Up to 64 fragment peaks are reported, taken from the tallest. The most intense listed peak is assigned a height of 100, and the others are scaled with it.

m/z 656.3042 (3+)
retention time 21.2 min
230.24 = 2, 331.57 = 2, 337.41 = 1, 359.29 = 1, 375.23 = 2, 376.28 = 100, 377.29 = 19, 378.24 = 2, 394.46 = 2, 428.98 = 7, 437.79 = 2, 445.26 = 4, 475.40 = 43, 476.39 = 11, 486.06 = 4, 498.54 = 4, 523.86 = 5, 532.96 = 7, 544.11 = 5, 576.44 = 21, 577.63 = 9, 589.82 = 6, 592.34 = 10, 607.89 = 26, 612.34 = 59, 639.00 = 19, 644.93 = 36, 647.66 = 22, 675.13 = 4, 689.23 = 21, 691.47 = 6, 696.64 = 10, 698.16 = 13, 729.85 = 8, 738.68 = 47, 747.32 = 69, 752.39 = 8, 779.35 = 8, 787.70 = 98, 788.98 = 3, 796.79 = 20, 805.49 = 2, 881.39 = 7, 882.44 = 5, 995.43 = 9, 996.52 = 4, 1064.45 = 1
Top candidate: [+229.1629]-SQFC[+57.0215]ENS[+79.9663]NDTVK[+229.1629] - 99%
Calculated monoisotopic mass: 1965.8909 Da
Mass error: -0.1 ppm
Explained intensity: 46%
Bond coverage: 10 of 11
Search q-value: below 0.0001
Protein: Protein NPAT (NPAT, Q14207)
Precursor neutral mass: 1965.891 Da
Residues the ladder does not order: S1-Q2
Marked peaks: y1 376.28; y1 isotope 377.29; y6-H3PO4++ 437.79; b2 445.26; y2 475.40; y2 isotope 476.39; b7-H3PO4++ 532.96; y3 576.44; y3 isotope 577.63; b8-H3PO4++ 589.82; b3 592.34; b8++ 639.00; b9-H3PO4++ 647.66; y4 691.47; b9++ 696.64; b10-H3PO4++ 698.16; b4 752.39; b11++ 796.79; y5 805.49; b5 881.39; b5 isotope 882.44; b6 995.43; b6 isotope 996.52; b7-H3PO4 1064.45

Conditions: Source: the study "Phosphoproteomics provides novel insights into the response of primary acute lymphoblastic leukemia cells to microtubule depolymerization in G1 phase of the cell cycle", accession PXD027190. The sample material stems from Homo sapiens. Recorded for this sample: strain: ALL-5 primary acute lymphoblastic leukemia cells; material: cells (G1 phase, elutriated); health: acute lymphoblastic leukemia; medium: Iscove's Modified Dulbecco's Medium with supplements; extract: phosphopeptide enriched (TiO2 and Fe-NTA). The proteins were cleaved with trypsin. The measurements were made on Orbitrap Fusion Lumos. Low-resolution MS/MS; allow 0.5 m/z on fragment masses.